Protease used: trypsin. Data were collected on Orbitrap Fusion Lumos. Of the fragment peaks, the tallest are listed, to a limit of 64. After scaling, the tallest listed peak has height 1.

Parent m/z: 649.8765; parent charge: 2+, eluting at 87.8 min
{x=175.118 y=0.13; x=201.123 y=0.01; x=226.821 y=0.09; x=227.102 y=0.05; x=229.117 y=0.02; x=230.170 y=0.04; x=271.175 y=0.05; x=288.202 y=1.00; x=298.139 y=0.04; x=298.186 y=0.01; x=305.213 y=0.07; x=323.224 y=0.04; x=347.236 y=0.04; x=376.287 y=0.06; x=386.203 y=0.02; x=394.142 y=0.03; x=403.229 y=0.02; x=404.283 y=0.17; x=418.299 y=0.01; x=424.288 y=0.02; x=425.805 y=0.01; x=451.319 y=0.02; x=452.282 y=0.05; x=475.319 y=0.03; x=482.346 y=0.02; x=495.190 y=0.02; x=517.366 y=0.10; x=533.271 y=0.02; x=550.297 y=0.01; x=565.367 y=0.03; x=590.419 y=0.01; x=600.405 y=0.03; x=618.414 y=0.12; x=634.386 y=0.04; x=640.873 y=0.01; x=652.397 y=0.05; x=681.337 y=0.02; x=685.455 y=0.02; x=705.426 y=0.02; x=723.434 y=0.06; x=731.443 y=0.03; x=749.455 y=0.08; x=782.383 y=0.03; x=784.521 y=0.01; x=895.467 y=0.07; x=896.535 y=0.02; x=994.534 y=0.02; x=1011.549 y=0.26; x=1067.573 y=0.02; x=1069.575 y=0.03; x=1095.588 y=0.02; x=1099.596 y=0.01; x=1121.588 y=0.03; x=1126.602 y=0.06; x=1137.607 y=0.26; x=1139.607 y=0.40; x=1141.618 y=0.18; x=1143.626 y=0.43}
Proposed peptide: [TMTpro]-VLTMFDLR [50%] or [TMTpro]-VLTMFDIR [50%]
Leucine and isoleucine cannot be told apart here.
Marked peaks, assuming the first: 175.118 (y1), 201.123 (internal-DL-CO), 229.117 (internal-DL), 271.175 (y2-NH3), 288.202 (y2), 305.213 (whole tag), 376.287 (a1), 386.203 (y3-NH3), 394.142 (internal-MFD), 403.229 (y3), 404.283 (b1), 495.190 (internal-TMFD), 517.366 (b2), 533.271 (y4-NH3), 550.297 (y4), 590.419 (a3), 600.405 (b3-H2O), 618.414 (b3), 640.873 (prec-H2O^2), 681.337 (y5), 731.443 (b4-H2O), 749.455 (b4), 782.383 (y6), 895.467 (y7), 1011.549 (b6)